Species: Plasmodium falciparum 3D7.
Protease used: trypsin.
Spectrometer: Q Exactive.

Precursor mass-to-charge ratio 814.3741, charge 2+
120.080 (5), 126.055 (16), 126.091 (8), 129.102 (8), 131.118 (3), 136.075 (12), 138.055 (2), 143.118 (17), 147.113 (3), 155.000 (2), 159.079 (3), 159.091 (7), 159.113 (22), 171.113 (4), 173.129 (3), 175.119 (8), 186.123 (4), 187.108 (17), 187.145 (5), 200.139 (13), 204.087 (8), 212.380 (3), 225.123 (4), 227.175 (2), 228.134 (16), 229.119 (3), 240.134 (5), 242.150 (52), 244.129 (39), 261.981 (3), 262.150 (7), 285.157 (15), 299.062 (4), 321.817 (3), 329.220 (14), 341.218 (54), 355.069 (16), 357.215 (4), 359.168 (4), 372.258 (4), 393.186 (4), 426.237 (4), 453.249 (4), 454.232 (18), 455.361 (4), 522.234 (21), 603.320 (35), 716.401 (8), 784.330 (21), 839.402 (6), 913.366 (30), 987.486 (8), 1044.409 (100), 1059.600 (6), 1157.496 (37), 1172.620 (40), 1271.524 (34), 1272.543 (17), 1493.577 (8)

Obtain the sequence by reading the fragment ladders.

For the precursor at m/z 814.3741 in charge state 2+, the neutral mass is 1626.734 Da.

Series: y; read from: C-terminus; start: water plus a proton (19.018):
y1 175.119: +156.101 = R
y2 262.150: +87.031 = S
y3 393.186: +131.036 = M
y4 522.234: +129.048 = E
y6 784.330: +262.096 = perhaps D + F, or M + M (order unknown)
y7 913.366: +129.036 = E
y8 1044.409: +131.043 = M
y9 1157.496: +113.087 = L/I
y10 1271.524: +114.028 = N
Delta (MH+ - last y): 356.22 = a gap of unknown composition

b series, reading in from the N-terminus, initial value a proton (1.007):
b2 187.108: +186.101 = perhaps S + V (order unknown)
b3 244.129: +57.021 = G
b4 357.215: +113.086 = L/I

From these steps alone: <gap 186.101>GLNLME<gap 262.096>EMSR. Leu and Ile weigh the same, so both are written L.

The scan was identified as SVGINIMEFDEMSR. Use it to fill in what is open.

SV accounts for the 186.101 gap (calc. 186.100).
FD accounts for the 262.096 gap (calc. 262.095).
The peptide's calculated mass is 1626.738 Da.

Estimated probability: 99%
Annotated peaks: 120.080 F immonium, 143.118 int(GI-CO), 159.113 a2, 171.113 int(GI), 175.119 y1, 187.108 b2, 200.139 int(IN-CO), 228.134 int(IN), 244.129 b3, 262.150 y2, 285.157 int(GIN), 329.220 a4, 341.218 int(INI), 357.215 b4, 393.186 y3, 453.249 b5-H2O, 454.232 b5-NH3, 522.234 y4, 784.330 y6, 913.366 y7, 1044.409 y8, 1157.496 y9, 1271.524 y10